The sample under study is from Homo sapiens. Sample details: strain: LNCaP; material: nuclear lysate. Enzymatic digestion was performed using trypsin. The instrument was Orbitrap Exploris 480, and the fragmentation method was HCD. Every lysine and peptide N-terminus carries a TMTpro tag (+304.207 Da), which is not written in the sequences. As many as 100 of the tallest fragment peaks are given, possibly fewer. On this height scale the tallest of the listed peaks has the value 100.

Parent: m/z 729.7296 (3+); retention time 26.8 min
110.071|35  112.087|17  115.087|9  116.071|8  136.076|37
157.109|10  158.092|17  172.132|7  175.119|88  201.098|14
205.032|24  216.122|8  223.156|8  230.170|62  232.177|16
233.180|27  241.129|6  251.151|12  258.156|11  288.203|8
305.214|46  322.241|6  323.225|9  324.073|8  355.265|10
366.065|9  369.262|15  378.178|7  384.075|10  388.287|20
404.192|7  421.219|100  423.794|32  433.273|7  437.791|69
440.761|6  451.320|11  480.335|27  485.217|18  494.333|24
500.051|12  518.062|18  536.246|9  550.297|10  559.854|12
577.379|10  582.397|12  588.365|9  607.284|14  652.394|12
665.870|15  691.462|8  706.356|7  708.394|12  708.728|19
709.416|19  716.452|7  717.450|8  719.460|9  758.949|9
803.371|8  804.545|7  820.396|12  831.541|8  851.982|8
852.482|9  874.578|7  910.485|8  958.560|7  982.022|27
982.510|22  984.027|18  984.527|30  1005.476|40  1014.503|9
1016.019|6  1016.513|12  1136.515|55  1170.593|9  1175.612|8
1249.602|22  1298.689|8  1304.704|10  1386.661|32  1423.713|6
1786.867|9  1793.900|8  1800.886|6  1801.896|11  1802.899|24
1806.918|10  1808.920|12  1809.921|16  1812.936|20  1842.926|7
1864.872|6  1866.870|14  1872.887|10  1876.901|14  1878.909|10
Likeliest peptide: KHIMGQNVADYM[Oxidation]R [99%]
Modifications: oxidation on M12
Theoretical neutral mass: 2186.1586 Da
Precursor mass error: +3.8 ppm
Cleavages seen: 10 of 12
From protein: Large ribosomal subunit protein uL18 (RPL5, P46777)
Organism: Homo sapiens
Marked peaks:
m/z 110.07: Imm-H
m/z 112.09: Imm-R-NH3
m/z 136.08: Imm-Y
m/z 157.11: y1-H2O
m/z 158.09: y1-NH3
m/z 175.12: y1
m/z 258.16: y2-CH4SO
m/z 305.21: tag ion
m/z 369.26: b1^2
m/z 421.22: y3-CH4SO
m/z 437.79: b2^2
m/z 485.22: y3
m/z 494.33: b3^2
m/z 536.25: y4-CH4SO
m/z 559.85: b4^2
m/z 588.37: b5^2
m/z 607.28: y5-CH4SO
m/z 652.39: b6^2
m/z 706.36: y6-CH4SO
m/z 708.39: precursor-CH4SO^3
m/z 708.73: precursor-CH4SO^3 isotope
m/z 709.42: b7^2
m/z 758.95: b8^2
m/z 820.40: y7-CH4SO
m/z 851.98: b10^2
m/z 852.48: b10^2 isotope
m/z 874.58: b2
m/z 1005.48: y9-CH4SO
m/z 1136.52: y10-CH4SO
m/z 1249.60: y11-CH4SO
m/z 1386.66: y12-CH4SO